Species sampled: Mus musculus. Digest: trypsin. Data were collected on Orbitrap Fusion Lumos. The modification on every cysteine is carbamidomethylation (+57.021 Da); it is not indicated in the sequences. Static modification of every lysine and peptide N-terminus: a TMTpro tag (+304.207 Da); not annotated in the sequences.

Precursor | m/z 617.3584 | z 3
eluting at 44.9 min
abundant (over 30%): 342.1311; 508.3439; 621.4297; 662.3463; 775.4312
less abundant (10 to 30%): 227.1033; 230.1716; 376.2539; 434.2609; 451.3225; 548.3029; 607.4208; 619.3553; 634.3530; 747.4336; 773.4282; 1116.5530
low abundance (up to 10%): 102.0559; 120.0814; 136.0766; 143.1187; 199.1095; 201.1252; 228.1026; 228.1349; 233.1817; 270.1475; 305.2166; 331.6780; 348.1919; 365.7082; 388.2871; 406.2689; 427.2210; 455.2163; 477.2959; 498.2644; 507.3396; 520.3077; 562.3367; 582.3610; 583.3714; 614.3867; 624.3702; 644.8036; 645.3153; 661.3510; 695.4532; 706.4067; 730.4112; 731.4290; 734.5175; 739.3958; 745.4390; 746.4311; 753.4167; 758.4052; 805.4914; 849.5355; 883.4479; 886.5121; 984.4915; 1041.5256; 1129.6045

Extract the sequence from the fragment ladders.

The neutral mass is 1849.053 Da for the 3+ precursor at m/z 617.3584.

The y series is read from the C-terminus and starts from water plus a proton (19.018):
y1 451.3225: +432.3047 = K(+304.21)
y2 508.3439: +57.0214 = G
y3 621.4297: +113.0858 = L/I
y4 734.5175: +113.0878 = L/I
y5 849.5355: +115.0180 = D
What is left from the last y ion to MH+: 1000.53 = a gap of unknown composition

The b ions, taken from the N-terminus, build up from a proton (1.007):
b1 434.2609: +433.2536 = E with the terminal +304.21
b2 548.3029: +114.0420 = N
b3 662.3463: +114.0434 = N
b4 775.4312: +113.0849 = L/I
b(n) 1116.5530: +341.1218 = a gap of unknown composition

Joining the ladders at b 775.4312 and y 849.5355: 226.10 = a gap (could be E + P, in either order)

That gives ENNL[226.10 Da]DLLGK; these steps do not settle the rest. Each L may be isoleucine.

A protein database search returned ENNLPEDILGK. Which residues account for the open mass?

226.10: PE, 226.095 by calculation
Peptide mass: 1849.044 Da (calculated).

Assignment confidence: confident
Matched peaks:
m/z 508.34: y2
m/z 662.35: b3
m/z 342.13: int. PED
m/z 775.43: b4
m/z 621.43: y3
m/z 451.32: y1
m/z 747.43: a4
m/z 548.30: b2
m/z 1116.55: b7
m/z 634.35: a3
m/z 227.10: int. PE
m/z 434.26: b1
m/z 305.22: whole tag
m/z 199.11: int. PE-CO
m/z 455.22: int. LPED
m/z 758.41: b4-NH3
m/z 849.54: y5
m/z 734.52: y4
m/z 102.06: imm. E
m/z 520.31: a2
m/z 645.32: b3-NH3
m/z 228.13: int. NL
m/z 406.27: a1
Looks chimeric with: AWGPGLEGGIVGK, 3+, precursor 617.04. Ions: b2 562.34, b3 619.36, b5 773.43, b6 886.51, b9 1129.60